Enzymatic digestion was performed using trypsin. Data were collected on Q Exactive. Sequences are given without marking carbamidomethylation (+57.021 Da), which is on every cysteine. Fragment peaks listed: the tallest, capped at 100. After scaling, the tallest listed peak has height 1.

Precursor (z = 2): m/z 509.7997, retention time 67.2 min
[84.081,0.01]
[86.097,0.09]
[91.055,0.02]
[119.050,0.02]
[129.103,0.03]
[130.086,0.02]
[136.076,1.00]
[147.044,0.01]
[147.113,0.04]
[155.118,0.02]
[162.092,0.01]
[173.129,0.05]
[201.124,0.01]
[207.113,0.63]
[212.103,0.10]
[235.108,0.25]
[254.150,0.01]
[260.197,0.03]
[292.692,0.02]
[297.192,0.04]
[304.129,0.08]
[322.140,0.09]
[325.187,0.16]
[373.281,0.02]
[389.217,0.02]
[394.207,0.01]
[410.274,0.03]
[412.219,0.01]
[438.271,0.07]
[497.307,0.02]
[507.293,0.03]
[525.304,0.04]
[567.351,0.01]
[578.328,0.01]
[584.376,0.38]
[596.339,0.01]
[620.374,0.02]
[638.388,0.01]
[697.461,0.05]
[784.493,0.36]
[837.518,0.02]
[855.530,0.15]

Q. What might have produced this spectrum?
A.
1. YASLPNIIK (confidence 0.99)

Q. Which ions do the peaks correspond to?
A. 84.081 immonium K-NH3, 86.097 immonium L/I, 129.103 y1-H2O+, 130.086 y1-NH3+, 136.076 immonium Y, 147.113 y1+, 173.129 int(SL-CO), 201.124 int(SL), 207.113 a2+, 212.103 int(PN), 235.108 b2+, 260.197 y2+, 292.692 y5++, 304.129 b3-H2O+, 322.140 b3+, 325.187 int(LPN), 373.281 y3+, 412.219 int(SLPN), 438.271 int(LPNI), 567.351 y5-NH3+, 584.376 y5+, 697.461 y6+, 784.493 y7+, 837.518 y8-H2O+, 855.530 y8+

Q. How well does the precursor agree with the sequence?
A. The error is -1.0 ppm relative to the theoretical m/z of 509.8002.

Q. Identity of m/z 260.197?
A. Ion: y2+. m/z: 260.197. Corresponds to the last 2 residues (IK), charge 1+.